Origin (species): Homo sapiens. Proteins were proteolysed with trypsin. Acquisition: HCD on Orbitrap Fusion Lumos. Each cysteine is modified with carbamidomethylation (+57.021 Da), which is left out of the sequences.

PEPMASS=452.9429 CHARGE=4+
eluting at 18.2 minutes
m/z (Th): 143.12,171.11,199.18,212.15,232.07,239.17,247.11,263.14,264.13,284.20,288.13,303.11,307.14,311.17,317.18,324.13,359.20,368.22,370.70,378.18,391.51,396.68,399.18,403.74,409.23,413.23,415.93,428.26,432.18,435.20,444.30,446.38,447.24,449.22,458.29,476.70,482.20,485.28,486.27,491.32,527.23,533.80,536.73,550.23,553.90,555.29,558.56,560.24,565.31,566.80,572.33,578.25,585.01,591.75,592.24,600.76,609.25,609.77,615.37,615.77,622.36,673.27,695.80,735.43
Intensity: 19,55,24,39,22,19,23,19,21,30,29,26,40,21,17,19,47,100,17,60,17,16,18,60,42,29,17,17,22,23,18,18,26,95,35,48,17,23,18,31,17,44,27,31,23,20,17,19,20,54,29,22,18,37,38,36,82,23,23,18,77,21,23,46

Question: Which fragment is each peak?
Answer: 449.22 is y4, 609.25 is y5, 378.18 is y3, 476.70 is b7++, 307.14 is y2, 591.75 is b9-H2O++, 600.76 is b9++, 550.23 is b8++, 303.11 is int(CAA), 695.80 is y11++, 396.68 is b6++

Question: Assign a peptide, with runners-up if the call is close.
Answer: MTWHVHCFTCAACK (confidence 0.99)

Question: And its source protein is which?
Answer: PDZ and LIM domain protein 7 (PDLIM7, Q9NR12), residues 358 to 371.

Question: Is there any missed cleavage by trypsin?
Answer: Zero.